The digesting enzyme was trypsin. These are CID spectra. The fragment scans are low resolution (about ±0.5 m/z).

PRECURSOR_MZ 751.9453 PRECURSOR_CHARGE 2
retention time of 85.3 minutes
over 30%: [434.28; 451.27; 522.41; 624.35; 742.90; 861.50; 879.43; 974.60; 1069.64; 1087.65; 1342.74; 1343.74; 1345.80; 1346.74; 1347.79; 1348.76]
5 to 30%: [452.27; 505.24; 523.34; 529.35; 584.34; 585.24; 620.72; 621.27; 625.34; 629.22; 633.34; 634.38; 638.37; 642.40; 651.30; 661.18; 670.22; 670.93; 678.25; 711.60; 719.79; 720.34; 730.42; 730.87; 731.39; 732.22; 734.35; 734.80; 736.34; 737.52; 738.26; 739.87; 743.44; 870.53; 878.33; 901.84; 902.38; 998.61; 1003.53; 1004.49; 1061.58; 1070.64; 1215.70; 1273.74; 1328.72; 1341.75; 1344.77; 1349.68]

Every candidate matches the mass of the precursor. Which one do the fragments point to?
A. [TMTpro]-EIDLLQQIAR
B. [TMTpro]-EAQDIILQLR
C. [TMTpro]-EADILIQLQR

Select B ([TMTpro]-EAQDIILQLR).

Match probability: 99%
Peak labels:
- 434.28: b1
- 505.24: b2
- 529.35: y4
- 633.34: b3
- 642.40: y5
- 720.34: a4
- 730.42: b4-18
- 742.90: precursor-18^2+
- 861.50: b5
- 870.53: y7
- 974.60: b6
- 998.61: y8
- 1069.64: y9
- 1087.65: b7
- 1215.70: b8
- 1328.72: b9